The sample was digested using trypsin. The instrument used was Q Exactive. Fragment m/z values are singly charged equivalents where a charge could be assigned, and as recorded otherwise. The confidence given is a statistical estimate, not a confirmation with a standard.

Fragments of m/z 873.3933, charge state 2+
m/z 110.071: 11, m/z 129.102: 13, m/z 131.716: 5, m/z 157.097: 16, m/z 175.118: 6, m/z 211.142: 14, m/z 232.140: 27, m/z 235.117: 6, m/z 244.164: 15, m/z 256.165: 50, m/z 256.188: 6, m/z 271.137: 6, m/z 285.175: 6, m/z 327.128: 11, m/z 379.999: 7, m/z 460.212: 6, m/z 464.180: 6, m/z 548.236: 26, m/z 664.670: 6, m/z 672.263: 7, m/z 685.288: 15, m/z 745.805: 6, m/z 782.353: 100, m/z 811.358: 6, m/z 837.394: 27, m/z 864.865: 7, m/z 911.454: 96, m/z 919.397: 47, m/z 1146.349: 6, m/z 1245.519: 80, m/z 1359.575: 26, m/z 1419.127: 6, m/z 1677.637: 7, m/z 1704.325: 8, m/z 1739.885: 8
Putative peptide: unassigned
Neutral mass: 1744.772 Da